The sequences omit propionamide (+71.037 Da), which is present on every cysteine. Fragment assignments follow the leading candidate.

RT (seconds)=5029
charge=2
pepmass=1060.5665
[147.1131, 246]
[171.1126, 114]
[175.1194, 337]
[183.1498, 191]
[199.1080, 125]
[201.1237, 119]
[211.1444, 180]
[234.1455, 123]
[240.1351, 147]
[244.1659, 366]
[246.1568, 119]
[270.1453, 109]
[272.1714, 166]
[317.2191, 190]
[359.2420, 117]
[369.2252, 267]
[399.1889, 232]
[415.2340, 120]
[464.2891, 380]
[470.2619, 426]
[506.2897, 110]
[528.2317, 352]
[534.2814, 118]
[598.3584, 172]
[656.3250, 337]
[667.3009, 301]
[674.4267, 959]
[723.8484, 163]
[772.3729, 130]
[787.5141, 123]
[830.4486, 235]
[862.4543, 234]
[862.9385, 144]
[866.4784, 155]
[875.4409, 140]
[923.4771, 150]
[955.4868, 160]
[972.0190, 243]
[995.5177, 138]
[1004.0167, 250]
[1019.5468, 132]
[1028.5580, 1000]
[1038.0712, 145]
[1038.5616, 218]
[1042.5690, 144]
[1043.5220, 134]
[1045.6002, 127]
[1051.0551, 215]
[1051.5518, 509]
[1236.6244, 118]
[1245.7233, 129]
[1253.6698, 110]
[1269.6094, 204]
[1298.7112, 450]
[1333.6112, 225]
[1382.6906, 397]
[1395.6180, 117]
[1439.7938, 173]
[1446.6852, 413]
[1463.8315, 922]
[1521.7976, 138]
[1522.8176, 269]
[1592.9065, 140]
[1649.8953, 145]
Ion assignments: 147.1131 y1 +K, 317.2191 y3 +GL, 464.2891 y4 +F, 674.4267 y6 +PI, 787.5141 y7 +I, 1045.6002 y9 +EE, 1245.7233 y11 +SI, 1439.7938 y13 +GH, 862.4543 y15++ +HM[Oxidation], 955.4868 y16++ +W, 1004.0167 y17++ +P, 211.1444 b2 +IP, 534.2814 b4 +WH, 1333.6112 b11, 667.3009 b11++, 1446.6852 b12 +I, 723.8484 b12++, 772.3729 b13++ +P, 1028.5580 y9-NH3, 830.4486 y15-CH4SO++, 972.0190 y17-CH4SO++, 1269.6094 b11-CH4SO, 1382.6906 b12-CH4SO, 183.1498 a2, 369.2252 a3, 506.2897 a4, 1051.5518 parent-H2O++, 171.1126 int. GL, 201.1237 int. SI, 415.2340 int. PIFG
Possible peptides:
1) IPWHM[Oxidation]GHSIEEIPIFGLK (0.90)
Monoisotopic mass: 2119.0925 Da
Intensity explained: 52%
Bonds covered: 13 of 17
Protein: Isoform 2 of Cleavage and polyadenylation specificity factor subunit 6 (CPSF6, Q16630-2)
Location: 251-268
Species: Homo sapiens
Order taken from the database: G6-H7, S8-I9, G16-L17

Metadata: The material is from Homo sapiens. The sample: material: anti-Flag immunoprecipitate from whole-cell lysate; extract: Flag affinity pull-down, SDS-PAGE gel bands. Proteins were digested with trypsin. Instrument = Q Exactive HF; fragmentation = HCD.